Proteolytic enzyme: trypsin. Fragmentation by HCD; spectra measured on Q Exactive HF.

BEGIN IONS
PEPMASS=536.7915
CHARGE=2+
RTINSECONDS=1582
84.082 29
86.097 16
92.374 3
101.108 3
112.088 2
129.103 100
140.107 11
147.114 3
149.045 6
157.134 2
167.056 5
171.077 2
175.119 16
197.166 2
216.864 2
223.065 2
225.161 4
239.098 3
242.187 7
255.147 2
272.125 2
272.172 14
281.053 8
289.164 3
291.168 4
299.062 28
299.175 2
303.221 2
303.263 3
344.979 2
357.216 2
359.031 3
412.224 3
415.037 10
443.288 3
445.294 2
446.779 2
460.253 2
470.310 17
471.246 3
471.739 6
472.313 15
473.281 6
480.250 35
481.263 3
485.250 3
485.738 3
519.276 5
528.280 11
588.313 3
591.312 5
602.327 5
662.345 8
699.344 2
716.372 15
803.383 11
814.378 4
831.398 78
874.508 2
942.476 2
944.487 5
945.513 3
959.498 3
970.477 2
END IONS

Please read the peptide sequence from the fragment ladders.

At charge 2+, a precursor m/z of 536.7915 gives a neutral mass of 1071.568 Da.

Start at 19.018 (water plus a proton) and follow the y series from the C-terminus:
y1 175.119: +156.101 = R
y2 289.164: +114.045 = N
y? 473.281: +184.117 = possibly A + L/I (order not shown)
y? 602.327: +129.046 = E
y? 716.372: +114.045 = N
y? 831.398: +115.026 = D
y? 959.498: +128.100 = K
Between the last y ion and the whole peptide (MH+): 113.08 = L/I

b ions read from the N-terminal end; the starting point is a proton (1.007):
b2 242.187: +241.180 = possibly K + L/I (order not shown)
b3 357.216: +115.029 = D

Result: LKDNE<184.117>NR, incomplete where a mass is shown. Each L may be isoleucine.

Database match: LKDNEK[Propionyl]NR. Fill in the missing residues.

184.117: K[Propionyl], 184.121 by calculation
Calculated mass 1071.567 Da; observed 1071.568 Da.

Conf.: highly likely, 90%
Peak annotations: imm K-NH3 (84.082) | imm L/I (86.097) | imm K (101.108) | imm R-NH3 (112.088) | y1 (175.119) | b2-NH3 (225.161) | b2 (242.187) | y2 (289.164) | b3 (357.216) | y7-H2O(2+) (471.246) | y7-NH3(2+) (471.739) | y3 (473.281) | y7(2+) (480.250) | p-NH3(2+) (528.280) | y4 (602.327) | y5-NH3 (699.344) | y5 (716.372) | y6-NH3 (814.378) | y6 (831.398) | y7-NH3 (942.476) | y7 (959.498)